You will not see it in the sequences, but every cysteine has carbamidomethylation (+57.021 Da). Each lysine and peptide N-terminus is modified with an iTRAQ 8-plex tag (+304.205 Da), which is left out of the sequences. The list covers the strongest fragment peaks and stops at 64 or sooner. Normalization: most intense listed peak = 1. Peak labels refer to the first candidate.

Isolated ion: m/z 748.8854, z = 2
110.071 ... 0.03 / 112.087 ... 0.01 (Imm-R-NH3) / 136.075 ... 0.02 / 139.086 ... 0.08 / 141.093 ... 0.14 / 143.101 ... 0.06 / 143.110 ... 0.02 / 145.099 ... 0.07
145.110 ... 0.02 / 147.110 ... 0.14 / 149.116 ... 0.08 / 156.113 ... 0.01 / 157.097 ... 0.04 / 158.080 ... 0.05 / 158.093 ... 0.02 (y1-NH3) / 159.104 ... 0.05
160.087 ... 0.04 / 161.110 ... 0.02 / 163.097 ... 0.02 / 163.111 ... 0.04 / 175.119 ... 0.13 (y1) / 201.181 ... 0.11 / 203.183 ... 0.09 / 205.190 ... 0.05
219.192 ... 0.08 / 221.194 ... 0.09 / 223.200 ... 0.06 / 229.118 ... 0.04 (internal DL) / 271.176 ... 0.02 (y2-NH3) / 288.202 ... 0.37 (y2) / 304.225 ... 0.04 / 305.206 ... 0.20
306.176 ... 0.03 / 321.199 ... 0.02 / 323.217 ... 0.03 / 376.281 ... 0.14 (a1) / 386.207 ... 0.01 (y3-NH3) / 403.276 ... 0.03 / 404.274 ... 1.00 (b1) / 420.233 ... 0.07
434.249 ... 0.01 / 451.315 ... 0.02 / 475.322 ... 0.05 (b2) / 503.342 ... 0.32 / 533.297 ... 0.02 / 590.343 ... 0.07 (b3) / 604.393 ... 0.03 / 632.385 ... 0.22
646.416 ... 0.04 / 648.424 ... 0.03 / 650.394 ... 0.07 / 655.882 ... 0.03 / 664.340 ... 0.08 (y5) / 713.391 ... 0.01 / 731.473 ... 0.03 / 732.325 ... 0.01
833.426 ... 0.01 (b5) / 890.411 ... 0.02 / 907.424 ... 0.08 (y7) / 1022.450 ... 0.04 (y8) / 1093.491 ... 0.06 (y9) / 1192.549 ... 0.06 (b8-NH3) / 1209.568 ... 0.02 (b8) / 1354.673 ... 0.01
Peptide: VAN(+0.98)QDNFDLR
Confidence in the match: 99%
PTMs: deamidation on N3
Monoisotopic mass: 1495.7574 Da
Error: -0.8 ppm
Intensity explained: 45%
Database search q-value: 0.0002
Order taken from the database: Q4-D5, N6-D8

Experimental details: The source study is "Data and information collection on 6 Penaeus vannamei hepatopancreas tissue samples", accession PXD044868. The origin of the sample is Penaeus vannamei. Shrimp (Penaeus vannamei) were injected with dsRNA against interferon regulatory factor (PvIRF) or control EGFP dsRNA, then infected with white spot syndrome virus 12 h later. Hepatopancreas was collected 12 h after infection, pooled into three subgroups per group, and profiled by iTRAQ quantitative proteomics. The sample: material: hepatopancreas; treatment: white spot syndrome virus infection; time: 12 h post infection. The proteins were cleaved with trypsin. Run on Q Exactive HF.